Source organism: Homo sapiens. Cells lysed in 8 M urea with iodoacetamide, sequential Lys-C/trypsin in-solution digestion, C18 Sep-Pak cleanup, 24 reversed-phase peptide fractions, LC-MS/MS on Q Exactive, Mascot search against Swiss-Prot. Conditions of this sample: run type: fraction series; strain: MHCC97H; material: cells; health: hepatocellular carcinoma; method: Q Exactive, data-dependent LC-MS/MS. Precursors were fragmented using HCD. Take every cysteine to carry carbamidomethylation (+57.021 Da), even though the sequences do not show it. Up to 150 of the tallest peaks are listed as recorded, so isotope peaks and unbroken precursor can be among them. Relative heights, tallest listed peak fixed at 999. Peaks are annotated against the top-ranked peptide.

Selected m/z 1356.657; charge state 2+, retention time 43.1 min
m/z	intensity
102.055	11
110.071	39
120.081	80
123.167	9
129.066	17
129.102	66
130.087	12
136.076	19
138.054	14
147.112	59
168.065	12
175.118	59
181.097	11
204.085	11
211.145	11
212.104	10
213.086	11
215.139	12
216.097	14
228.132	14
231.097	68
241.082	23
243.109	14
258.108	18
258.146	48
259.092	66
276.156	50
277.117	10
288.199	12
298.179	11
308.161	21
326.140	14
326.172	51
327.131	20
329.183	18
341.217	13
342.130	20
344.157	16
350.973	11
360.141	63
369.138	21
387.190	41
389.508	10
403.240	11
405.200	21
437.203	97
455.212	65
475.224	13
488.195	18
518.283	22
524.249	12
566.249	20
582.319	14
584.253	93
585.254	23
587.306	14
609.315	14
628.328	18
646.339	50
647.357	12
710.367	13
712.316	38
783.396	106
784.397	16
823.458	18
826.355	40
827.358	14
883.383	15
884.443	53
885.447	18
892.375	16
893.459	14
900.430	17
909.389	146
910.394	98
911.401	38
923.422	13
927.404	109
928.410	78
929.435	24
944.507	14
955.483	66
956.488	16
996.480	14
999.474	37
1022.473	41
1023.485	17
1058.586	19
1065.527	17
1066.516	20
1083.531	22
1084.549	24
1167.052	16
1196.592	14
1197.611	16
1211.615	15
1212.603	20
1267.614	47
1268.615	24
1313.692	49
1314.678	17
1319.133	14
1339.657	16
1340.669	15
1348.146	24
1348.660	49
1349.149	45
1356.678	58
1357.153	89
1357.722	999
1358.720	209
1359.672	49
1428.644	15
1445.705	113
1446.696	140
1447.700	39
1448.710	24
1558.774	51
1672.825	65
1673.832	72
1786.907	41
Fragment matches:
909.389	b8-H2O+
1446.696	y12+ 13C
1445.705	y12+
927.404	b8+
783.396	y6+
910.394	b8-H2O+ 13C
437.203	b4-H2O+
584.253	b5+
120.081	immonium F
928.410	b8+ 13C
1673.832	y14+ 13C
231.097	internal-TE
259.092	internal-EE
955.483	y8+
129.102	y1-H2O+
455.212	b4+
1672.825	y14+
360.141	internal-TEE
147.112	y1+
884.443	y7+
326.172	b3+
1558.774	y13+
646.339	y5+
276.156	y2+
258.146	y2-H2O+
1267.614	b11+
1022.473	b9-H2O+
387.190	y3-H2O+
826.355	b7+
1447.700	y12+ 13C2
110.071	immonium H
712.316	b6+
911.401	b8-H2O+ 13C2
1448.710	y12+ 13C3
1348.146	parent-NH3++
1268.615	b11+ 13C
241.082	internal-EE-H2O
585.254	b5+ 13C
1083.531	y9+
518.283	y4+
308.161	b3-H2O+
405.200	y3+
1066.516	y9-NH3+
566.249	b5-H2O+
342.130	internal-TEE-H2O
329.183	internal-NTL
258.108	internal-EQ
885.447	y7+ 13C
628.328	y5-H2O+
488.195	internal-TEEQ
1023.485	b9-H2O+ 13C
1065.527	y9-H2O+
956.488	y8+ 13C
784.397	y6+ 13C
344.157	internal-QNT
1211.615	y10+
827.358	b7+ 13C
216.097	internal-NT
893.459	y15++
243.109	internal-QN
228.132	internal-LN
341.217	internal-LNI
130.087	y1-NH3+
215.139	internal-LT
102.055	immonium E
213.086	internal-TE-H2O
298.179	a3+
Shortlist:
1. [-17.0265]-QLTEEQNTLNISFQQATHQLEEK (0.99)
Chemical formula: C116H182N32O43
Share of listed intensity explained: 55%
Taxon: Homo sapiens
Precursor neutral mass: 2711.299 Da
Residues the ladder does not order: Q1-T3, S12-F13